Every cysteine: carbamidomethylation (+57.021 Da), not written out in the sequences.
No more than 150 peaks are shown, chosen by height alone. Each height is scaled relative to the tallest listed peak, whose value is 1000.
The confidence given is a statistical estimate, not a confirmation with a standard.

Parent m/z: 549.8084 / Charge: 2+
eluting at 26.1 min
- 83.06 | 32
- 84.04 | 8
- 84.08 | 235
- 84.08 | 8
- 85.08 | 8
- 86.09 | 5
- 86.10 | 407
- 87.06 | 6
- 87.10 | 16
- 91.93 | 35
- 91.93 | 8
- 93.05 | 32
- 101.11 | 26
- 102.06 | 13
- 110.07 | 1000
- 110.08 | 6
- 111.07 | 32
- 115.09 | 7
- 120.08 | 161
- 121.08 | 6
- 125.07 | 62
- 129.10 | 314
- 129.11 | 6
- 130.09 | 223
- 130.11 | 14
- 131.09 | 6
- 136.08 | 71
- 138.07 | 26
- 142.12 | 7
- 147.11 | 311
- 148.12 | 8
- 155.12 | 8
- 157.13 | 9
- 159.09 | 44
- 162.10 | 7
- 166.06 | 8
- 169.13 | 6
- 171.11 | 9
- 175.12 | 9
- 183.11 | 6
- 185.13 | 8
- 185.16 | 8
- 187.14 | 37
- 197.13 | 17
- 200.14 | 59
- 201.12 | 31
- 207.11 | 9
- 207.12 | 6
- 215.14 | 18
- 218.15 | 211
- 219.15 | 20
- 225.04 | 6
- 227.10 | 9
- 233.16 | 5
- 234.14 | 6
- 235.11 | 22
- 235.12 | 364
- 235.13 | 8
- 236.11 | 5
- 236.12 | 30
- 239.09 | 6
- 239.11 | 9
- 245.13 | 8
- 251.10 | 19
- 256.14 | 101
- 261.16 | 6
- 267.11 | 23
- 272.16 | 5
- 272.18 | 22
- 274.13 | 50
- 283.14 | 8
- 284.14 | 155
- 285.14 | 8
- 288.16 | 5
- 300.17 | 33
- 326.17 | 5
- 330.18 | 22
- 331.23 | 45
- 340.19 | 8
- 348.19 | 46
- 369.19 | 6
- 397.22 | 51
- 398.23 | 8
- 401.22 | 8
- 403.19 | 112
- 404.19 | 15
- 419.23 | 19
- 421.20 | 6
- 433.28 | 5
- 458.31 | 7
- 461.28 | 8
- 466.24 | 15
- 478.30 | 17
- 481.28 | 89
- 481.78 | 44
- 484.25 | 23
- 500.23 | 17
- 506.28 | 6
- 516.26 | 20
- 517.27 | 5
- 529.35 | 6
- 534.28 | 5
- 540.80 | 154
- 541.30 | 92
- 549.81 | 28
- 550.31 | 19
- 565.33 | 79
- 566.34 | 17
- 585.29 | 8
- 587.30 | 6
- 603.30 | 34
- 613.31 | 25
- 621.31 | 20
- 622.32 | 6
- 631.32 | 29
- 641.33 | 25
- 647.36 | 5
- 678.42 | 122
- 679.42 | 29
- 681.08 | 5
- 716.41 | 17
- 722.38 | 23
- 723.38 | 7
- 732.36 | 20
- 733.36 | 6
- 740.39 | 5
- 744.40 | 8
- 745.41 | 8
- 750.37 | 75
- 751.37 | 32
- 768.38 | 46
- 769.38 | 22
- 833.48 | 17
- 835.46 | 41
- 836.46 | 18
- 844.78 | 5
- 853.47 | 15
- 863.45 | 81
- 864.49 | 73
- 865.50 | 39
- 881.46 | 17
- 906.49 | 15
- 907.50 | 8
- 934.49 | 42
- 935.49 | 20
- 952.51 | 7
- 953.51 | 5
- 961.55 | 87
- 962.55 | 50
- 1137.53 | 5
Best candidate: HPWISFLAK, probability 0.99
PTMs: none | Backbone bonds with an ion: 8 of 8 | Taxon: Acetivibrio thermocellus | Residues the ladder does not order: none
Fragment annotation:
mz,ion
84.08,K-NH3 immonium
85.08,K-NH3 immonium isotope
86.10,L/I immonium
87.10,L/I immonium isotope
101.11,K immonium
110.07,H immonium
111.07,H immonium isotope
120.08,F immonium
121.08,F immonium isotope
129.10,y1-H2O
130.09,y1-NH3
130.11,y1-H2O isotope
131.09,y1-NH3 isotope
147.11,y1
148.12,y1 isotope
157.13,internal-LA-CO
159.09,W immonium
185.13,internal-LA
200.14,y2-H2O
201.12,y2-NH3
207.11,internal-SF-CO
207.12,a2
218.15,y2
219.15,y2 isotope
233.16,internal-FL-CO
235.11,internal-SF
235.12,b2
236.11,internal-SF isotope
236.12,b2 isotope
256.14,internal-PW-CO
261.16,internal-FL
272.18,internal-WI-CO
284.14,internal-PW
285.14,internal-PW isotope
300.17,internal-WI
330.18,internal-ISF-H2O
331.23,y3
348.19,internal-ISF
397.22,internal-PWI
398.23,internal-PWI isotope
403.19,b3-H2O
404.19,b3-H2O isotope
419.23,internal-SFLA
421.20,b3
461.28,y4-NH3
478.30,y4
481.28,y8++
481.78,y8++ isotope
484.25,internal-PWIS
534.28,b4
540.80,prec-H2O++
541.30,prec-H2O++ isotope
549.81,prec++
565.33,y5
566.34,y5 isotope
603.30,b5-H2O
621.31,b5
622.32,b5 isotope
631.32,internal-PWISF
678.42,y6
679.42,y6 isotope
740.39,a6
744.40,internal-PWISFL
750.37,b6-H2O
751.37,b6-H2O isotope
768.38,b6
769.38,b6 isotope
853.47,a7
863.45,b7-H2O
864.49,y7
865.50,y7 isotope
881.46,b7
934.49,b8-H2O
935.49,b8-H2O isotope
952.51,b8
953.51,b8 isotope
961.55,y8
962.55,y8 isotope

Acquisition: Experimental condition: organism: SEM1b microbial consortium (Ruminiclostridium thermocellum, Coprothermobacter proteolyticus, Methanothermobacter thermautotrophicus and others); material: cells from culture; medium: spruce cellulose medium; time: 13 h. The proteins underwent trypsin digestion. Acquisition details: instrument Q Exactive, fragmentation HCD.